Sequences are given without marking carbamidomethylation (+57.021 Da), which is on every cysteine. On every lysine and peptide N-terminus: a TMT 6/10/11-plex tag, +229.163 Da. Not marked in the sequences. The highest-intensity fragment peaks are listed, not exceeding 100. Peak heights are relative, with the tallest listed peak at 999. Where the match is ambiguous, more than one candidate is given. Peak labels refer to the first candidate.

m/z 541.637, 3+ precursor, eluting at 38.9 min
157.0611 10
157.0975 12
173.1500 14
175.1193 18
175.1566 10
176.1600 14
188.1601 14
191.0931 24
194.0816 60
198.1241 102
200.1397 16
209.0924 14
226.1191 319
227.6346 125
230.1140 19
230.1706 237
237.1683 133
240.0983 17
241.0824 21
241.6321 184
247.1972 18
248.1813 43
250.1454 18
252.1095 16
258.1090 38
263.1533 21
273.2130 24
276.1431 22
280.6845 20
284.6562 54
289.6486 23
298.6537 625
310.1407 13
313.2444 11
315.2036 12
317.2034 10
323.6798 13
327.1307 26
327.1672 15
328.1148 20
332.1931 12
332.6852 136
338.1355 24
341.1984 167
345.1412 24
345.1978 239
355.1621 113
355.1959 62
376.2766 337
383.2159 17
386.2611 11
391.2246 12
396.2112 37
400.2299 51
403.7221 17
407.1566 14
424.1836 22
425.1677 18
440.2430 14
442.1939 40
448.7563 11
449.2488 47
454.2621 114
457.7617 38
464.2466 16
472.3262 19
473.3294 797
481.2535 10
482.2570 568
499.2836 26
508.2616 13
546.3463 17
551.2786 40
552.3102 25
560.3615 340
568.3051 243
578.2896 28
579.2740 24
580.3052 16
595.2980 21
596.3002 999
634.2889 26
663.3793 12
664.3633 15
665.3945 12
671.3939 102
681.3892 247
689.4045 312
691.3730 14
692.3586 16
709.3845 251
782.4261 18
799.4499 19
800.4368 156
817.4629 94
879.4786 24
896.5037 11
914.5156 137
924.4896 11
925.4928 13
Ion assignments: 376.2766 y_1, 473.3294 y_2, 237.1683 y_2²⁺, 560.3615 y_3, 280.6845 y_3²⁺, 689.4045 y_4, 817.4629 y_5, 914.5156 y_6, 457.7617 y_6²⁺, 345.1978 b_1, 482.2570 b_2, 241.6321 b_2²⁺, 596.3002 b_3, 298.6537 b_3²⁺, 709.3845 b_4, 355.1959 b_4²⁺, 403.7221 b_5²⁺, 671.3939 y_4-H2O, 799.4499 y_5-H2O, 800.4368 y_5-NH3, 400.2299 y_5-H2O²⁺, 896.5037 y_6-H2O, 448.7563 y_6-H2O²⁺, 449.2488 y_6-NH3²⁺, 464.2466 b_2-H2O, 578.2896 b_3-H2O, 579.2740 b_3-NH3, 289.6486 b_3-H2O²⁺, 691.3730 b_4-H2O, 692.3586 b_4-NH3, 317.2034 a_1, 454.2621 a_2, 568.3051 a_3, 681.3892 a_4, 198.1241 int PQ-CO, 226.1191 int PQ, 230.1140 int QE-CO, 240.0983 int QE-H2O, 252.1095 int HN, 258.1090 int QE, 327.1307 int QES-H2O, 345.1412 int QES, 355.1621 int PQE, 442.1939 int PQES, 230.1706 cleaved tag
Hits:
- DHNIPQESPK | firm
Modifications: only the fixed ones; Calculated mass: 1621.8830 Da; Cleavages seen: 9 of 9; Protein match: Myosin-10 (Myh10, Q5SV64); Taxon: Mus musculus; Precursor neutral mass: 1621.889 Da; Order taken from the database: none

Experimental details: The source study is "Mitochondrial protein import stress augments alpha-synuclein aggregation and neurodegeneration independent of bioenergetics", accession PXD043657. Sample from Mus musculus. Mouse model of Parkinson disease expressing A53T alpha-synuclein was compared with the same model carrying a mild mitochondrial protein import clogger (Ant1 mutant). Detergent-insoluble fractions of spinal cord were analysed by TMT proteomics to find co-aggregating mitochondrial proteins. Sample conditions: material: spinal cord, Triton X-100 insoluble fraction; extract: 0.5% Triton X-100 insoluble fraction. Proteolysis was carried out with trypsin. Measured on Orbitrap Fusion Lumos.